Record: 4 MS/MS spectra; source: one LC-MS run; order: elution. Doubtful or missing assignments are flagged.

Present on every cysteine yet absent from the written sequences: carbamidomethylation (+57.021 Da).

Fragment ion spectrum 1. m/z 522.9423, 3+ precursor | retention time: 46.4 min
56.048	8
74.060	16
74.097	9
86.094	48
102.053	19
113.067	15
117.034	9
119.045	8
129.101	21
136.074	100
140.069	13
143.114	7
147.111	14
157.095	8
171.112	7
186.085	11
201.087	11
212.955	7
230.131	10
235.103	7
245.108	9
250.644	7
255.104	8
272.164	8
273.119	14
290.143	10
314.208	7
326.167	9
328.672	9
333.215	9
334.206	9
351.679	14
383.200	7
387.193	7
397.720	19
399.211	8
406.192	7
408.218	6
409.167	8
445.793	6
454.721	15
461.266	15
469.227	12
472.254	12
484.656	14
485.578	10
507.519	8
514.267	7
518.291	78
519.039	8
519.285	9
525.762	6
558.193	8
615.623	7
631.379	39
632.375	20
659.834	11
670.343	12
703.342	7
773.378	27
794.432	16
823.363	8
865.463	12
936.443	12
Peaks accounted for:
y1^2: 74.060
L/I immonium: 86.094
E immonium: 102.053
y1-18: 129.101
Y immonium: 136.074
y1: 147.111
int LG: 171.112
int GQ: 186.085
int AE: 201.087
int AY: 235.103
y5-18^2: 250.644
int GQS-18: 255.104
int GQS: 273.119
y3: 333.215
b6^2: 351.679
b7^2: 387.193
y7^2: 397.720
y4: 461.266
y5: 518.291
y6: 631.379
b7: 773.378
y7: 794.432
y8: 865.463
b8: 936.443
Best hit: MKEIAEAYLGQSVK [secure, 99%]
Modifications: none; Molecular formula: C69H115N17O22S; Theoretical neutral mass: 1565.8123 Da

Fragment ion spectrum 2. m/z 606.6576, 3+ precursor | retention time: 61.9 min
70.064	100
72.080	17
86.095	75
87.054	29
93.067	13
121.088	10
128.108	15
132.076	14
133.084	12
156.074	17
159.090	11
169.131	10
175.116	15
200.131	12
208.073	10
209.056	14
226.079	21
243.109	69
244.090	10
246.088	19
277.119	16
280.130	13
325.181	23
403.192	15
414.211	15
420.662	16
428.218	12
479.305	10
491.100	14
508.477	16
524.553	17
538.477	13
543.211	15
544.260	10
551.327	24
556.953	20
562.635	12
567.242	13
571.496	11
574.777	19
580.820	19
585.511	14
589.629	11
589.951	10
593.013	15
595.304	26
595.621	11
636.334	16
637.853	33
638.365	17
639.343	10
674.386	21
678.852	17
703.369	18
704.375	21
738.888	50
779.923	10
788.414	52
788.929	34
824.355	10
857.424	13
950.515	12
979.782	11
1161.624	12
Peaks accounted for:
P immonium: 70.064
V immonium: 72.080
L/I immonium: 86.095
a1: 87.054
y1: 175.116
b2-17: 226.079
b2: 243.109
b5: 544.260
y10^2: 580.820
y5: 636.334
y11^2: 637.853
y12^2: 703.369
y13^2: 738.888
y14^2: 788.414
y8: 950.515
Best hit: NQVAMNPINTVFDAKR [favoured, 80%]

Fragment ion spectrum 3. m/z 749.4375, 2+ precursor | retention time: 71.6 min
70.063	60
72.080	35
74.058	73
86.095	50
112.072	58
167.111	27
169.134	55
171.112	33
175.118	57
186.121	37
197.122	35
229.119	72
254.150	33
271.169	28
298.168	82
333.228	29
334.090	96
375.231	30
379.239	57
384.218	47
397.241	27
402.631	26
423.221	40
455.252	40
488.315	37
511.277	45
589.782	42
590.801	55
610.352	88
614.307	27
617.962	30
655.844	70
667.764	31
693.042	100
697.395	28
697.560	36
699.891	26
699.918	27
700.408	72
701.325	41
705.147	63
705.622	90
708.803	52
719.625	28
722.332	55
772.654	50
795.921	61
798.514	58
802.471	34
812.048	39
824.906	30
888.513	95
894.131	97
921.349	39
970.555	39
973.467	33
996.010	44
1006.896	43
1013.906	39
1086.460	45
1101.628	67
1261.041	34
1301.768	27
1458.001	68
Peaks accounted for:
P immonium: 70.063
V immonium: 72.080
T immonium: 74.058
L/I immonium: 86.095
a2: 169.134
y1: 175.118
b3: 298.168
y3: 375.231
b4-18: 379.239
b4: 397.241
y4: 488.315
b5: 511.277
b6: 610.352
b7: 697.395
y13^2: 699.891
y8: 888.513
y9-17: 970.555
y10: 1101.628
y12: 1301.768
Best hit: VPTVNVSVVDLTVR [secure, 99%]
Modifications: none; Molecular formula: C66H116N18O21; Theoretical neutral mass: 1496.8562 Da; From protein: glyceraldehyde-3-phosphate dehydrogenase (phosphorylating) (g3pdh, A0A1S6PVK8); Location: 65-78

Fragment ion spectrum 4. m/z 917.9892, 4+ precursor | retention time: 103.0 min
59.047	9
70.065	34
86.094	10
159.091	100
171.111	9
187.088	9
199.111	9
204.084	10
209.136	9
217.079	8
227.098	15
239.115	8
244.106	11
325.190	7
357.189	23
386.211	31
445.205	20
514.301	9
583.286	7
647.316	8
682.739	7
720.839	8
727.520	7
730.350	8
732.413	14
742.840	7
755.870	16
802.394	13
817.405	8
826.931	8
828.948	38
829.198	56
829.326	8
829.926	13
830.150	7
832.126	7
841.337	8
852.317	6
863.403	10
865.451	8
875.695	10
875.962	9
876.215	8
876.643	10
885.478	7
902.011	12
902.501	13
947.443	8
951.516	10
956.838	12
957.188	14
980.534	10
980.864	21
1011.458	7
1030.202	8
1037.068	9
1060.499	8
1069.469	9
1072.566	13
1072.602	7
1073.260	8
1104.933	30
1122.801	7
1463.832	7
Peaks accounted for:
P immonium: 70.065
L/I immonium: 86.094
W immonium: 159.091
b2: 171.111
b3: 357.189
y4: 386.211
int PEFA: 445.205
y5: 514.301
b5: 583.286
b6: 730.350
y13^2: 732.413
y16^2: 902.011
y27^3: 956.838
y28^3: 980.534
y28^3 iso1: 980.864
y20^2: 1037.068
y30^3: 1072.566
y31^3: 1104.933
y13: 1463.832
Best hit: LGWPEFAPYDAIHVGAAAPEIPQQLIEQLKPGGR [probable, 90%]
Modifications: none; Molecular formula: C170H258N44O47; Theoretical neutral mass: 3667.9151 Da; From protein: protein-L-isoaspartate(D-aspartate) O-methyltransferase (L484_018948, W9RSM5); Location: 300-333

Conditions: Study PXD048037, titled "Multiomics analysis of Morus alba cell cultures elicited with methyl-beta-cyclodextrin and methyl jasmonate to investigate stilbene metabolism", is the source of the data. The sample was taken from Morus alba. Sample details: material: suspension culture cells; extract: total protein, phenol extraction, tryptic digest; time: 24 h. Protease: trypsin. Data were collected with CID fragmentation on 6550 iFunnel Q-TOF LC/MS.